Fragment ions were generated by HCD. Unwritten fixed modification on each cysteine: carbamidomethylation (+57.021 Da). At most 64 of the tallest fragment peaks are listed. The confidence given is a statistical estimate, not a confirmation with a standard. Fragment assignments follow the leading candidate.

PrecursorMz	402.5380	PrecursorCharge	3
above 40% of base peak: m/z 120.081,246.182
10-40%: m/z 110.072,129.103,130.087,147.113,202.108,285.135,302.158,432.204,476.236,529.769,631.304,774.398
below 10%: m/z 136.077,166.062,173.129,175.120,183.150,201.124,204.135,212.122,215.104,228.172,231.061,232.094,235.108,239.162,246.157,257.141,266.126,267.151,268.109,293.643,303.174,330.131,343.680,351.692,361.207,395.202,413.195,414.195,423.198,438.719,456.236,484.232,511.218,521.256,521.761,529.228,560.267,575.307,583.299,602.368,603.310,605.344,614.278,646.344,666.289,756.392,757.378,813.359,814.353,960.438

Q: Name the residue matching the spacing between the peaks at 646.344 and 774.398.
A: The difference is 128.054, which corresponds to glutamine (Q), residue mass 128.059.

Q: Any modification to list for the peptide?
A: None to report.

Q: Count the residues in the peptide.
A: Residues: 10.

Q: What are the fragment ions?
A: 120.081 is Imm-F | 246.182 is y2 | 147.113 is y1 | 285.135 is int FH | 129.103 is y1-H2O | 476.236 is y4 | 130.087 is y1-NH3 | 110.072 is Imm-H | 631.304 is b5 | 432.204 is b3 | 529.769 is y9^2+ | 774.398 is y7 | 456.236 is y8^2+ | 414.195 is b3-H2O | 266.126 is int HQ | 560.267 is b4 | 330.131 is int VDD | 757.378 is y7-NH3 | 646.344 is y6 | 575.307 is y5 | 257.141 is int FH-CO | 228.172 is y2-H2O | 413.195 is int FHQ | 361.207 is y3 | 614.278 is b5-NH3 | 756.392 is y7-H2O | 484.232 is int FHQA | 521.761 is y9-NH3^2+ isotope | 267.151 is a2 | 231.061 is int DD | 215.104 is int VD | 960.438 is b8 | 521.256 is y9-NH3^2+ | 603.310 is a5 | 423.198 is b7^2+

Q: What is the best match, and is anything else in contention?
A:
  FFHQAVDDVK | 99%

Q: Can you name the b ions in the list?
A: b3, b4, b5, b7 and b8.

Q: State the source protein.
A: Sorting nexin-27 (SNX27, Q96L92), residues 380 to 389.

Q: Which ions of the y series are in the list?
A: y1, y2, y3, y4, y5, y6, y7, y8 and y9.

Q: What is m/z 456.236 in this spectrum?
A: The m/z 456.236 peak is y8^2+, meaning the last 8 residues (HQAVDDVK), charge 2+.